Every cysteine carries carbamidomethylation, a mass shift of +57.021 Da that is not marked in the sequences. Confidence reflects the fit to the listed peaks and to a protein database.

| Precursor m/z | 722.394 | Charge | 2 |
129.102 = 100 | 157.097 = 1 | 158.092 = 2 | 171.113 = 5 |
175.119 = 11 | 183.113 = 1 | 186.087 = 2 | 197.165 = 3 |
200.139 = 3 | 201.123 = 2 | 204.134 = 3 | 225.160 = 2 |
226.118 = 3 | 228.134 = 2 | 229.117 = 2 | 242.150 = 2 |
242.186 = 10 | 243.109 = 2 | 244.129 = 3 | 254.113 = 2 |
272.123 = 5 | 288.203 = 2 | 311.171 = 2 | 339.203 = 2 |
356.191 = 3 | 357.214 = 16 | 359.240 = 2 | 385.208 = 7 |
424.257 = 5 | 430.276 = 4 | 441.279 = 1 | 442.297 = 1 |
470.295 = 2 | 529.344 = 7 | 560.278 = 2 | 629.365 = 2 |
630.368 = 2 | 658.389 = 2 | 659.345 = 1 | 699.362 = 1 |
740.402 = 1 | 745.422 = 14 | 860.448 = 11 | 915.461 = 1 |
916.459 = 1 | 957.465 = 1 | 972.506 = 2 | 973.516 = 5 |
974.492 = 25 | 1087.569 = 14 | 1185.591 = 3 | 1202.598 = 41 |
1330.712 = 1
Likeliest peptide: IKDLNDSEVAALR
Est. probability: 99%
PTMs: none
Elemental formula: C61H106N18O22
Explained intensity: 55%
Backbone bonds with an ion: 12 of 12
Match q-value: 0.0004
Protein: Small ribosomal subunit protein uS13 (rpsM, Q31L28)
Residues: 45-57
Peak labels:
129.102 = 100 unknown | 157.097 = 1 unknown | 158.092 = 2 y1-NH3 | 171.113 = 5 internal VA |
175.119 = 11 y1 | 183.113 = 1 unknown | 186.087 = 2 unknown | 197.165 = 3 unknown |
200.139 = 3 internal LN-CO | 201.123 = 2 internal DL-CO | 204.134 = 3 unknown | 225.160 = 2 b2-NH3 |
226.118 = 3 unknown | 228.134 = 2 internal LN | 229.117 = 2 internal DL | 242.150 = 2 internal VAA |
242.186 = 10 b2 | 243.109 = 2 unknown | 244.129 = 3 internal KD | 254.113 = 2 unknown |
272.123 = 5 unknown | 288.203 = 2 y2 | 311.171 = 2 unknown | 339.203 = 2 b3-H2O |
356.191 = 3 unknown | 357.214 = 16 b3 | 359.240 = 2 y3 | 385.208 = 7 unknown |
424.257 = 5 unknown | 430.276 = 4 y4 | 441.279 = 1 unknown | 442.297 = 1 unknown |
470.295 = 2 b4 | 529.344 = 7 y5 | 560.278 = 2 unknown | 629.365 = 2 unknown |
630.368 = 2 unknown | 658.389 = 2 y6 | 659.345 = 1 unknown | 699.362 = 1 b6 |
740.402 = 1 unknown | 745.422 = 14 y7 | 860.448 = 11 y8 | 915.461 = 1 unknown |
916.459 = 1 unknown | 957.465 = 1 y9-NH3 | 972.506 = 2 unknown | 973.516 = 5 unknown |
974.492 = 25 y9 | 1087.569 = 14 y10 | 1185.591 = 3 y11-NH3 | 1202.598 = 41 y11 |
1330.712 = 1 y12

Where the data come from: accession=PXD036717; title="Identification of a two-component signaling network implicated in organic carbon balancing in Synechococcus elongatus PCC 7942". Source organism: Synechococcus elongatus PCC 7942 = FACHB-805. The study looks for two-component signaling proteins in Synechococcus elongatus PCC 7942 that may sense sugar or energy status, using a strain engineered to export sucrose (CscB-SPS). Proximity labeling with APEX2 fused to RpaA, CikB, ManS or NblS mapped the protein interactors of each factor against the parent strain without the fusion. The runs here are combined search outputs for each bait-versus-control comparison. Experimental condition: strain: PCC 7942; material: cells; genotype: sucrose export strain (CscB-SPS); extract: streptavidin-enriched biotinylated proteins; comparison: CikB-APEX2 bait versus parent strain without fusion. Proteins were subjected to digestion with trypsin. Note that the instrument was Q Exactive. Where isotope peaks gave a fragment's charge, it was converted to its singly charged m/z.